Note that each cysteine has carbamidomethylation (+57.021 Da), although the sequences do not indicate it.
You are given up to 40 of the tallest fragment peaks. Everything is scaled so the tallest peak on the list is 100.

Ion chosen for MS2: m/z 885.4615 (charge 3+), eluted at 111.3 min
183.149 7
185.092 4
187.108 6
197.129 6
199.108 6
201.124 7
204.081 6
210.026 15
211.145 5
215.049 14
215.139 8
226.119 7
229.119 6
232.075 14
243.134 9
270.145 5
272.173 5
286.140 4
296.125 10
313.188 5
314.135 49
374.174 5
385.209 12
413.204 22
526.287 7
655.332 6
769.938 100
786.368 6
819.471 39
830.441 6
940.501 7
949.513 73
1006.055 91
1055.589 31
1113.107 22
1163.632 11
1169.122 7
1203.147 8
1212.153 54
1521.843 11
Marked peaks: 769.938 (y15++) | 819.471 (y16++ +V) | 949.513 (y18++ +EM) | 1006.055 (y19++ +L) | 1055.589 (y20++ +V) | 1113.107 (y21++ +D) | 1163.632 (y22++ +T) | 1212.153 (y23++ +P) | 232.075 (b2+ +AC) | 1521.843 (y15-NH3+) | 940.501 (y18-H2O++) | 1203.147 (y23-H2O++) | 204.081 (a2+) | 185.092 (internal SP) | 197.129 (internal VP) | 199.108 (internal PT) | 215.139 (internal TI) | 243.134 (internal LE) | 270.145 (internal PAT) | 296.125 (internal PTD-H2O) | 314.135 (internal PTD) | 374.174 (internal LEM) | 413.204 (internal PTDV) | 526.287 (internal PTDVL) | 655.332 (internal PTDVLE)
Proposed peptides:
1. ACPTDVLEMVPATINAAK[Methyl]QVASSPR[Methyl] | very low
Neutral mass: 2653.363 Da

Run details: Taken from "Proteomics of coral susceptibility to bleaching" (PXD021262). Conditions of this sample: organism: Montipora capitata; material: coral tissue and skeletal matrix. The digest was prepared with trypsin. The instrument in this experiment was Q Exactive; ions were fragmented by HCD.